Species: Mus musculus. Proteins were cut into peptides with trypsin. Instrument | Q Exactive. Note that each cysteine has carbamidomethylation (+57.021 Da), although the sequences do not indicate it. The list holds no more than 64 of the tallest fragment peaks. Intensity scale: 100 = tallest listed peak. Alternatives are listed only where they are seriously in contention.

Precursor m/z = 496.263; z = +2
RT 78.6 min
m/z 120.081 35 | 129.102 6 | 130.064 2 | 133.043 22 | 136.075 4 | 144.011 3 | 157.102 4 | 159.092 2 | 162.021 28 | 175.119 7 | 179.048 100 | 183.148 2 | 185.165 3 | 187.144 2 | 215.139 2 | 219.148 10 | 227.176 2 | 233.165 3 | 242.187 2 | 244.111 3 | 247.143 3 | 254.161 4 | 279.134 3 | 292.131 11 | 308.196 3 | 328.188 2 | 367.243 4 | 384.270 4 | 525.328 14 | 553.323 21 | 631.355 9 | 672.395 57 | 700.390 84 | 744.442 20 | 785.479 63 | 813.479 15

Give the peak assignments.
179.05 -> y_1; 292.13 -> y_2; 254.16 -> b_2; 367.24 -> b_3; 553.32 -> b_4; 700.39 -> b_5; 813.48 -> b_6; 525.33 -> a_4; 672.40 -> a_5; 785.48 -> a_6; 120.08 -> F immonium; 133.04 -> C(cam) immonium; 159.09 -> W immonium

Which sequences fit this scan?
RPLWFIC
Conf.: very likely, 95%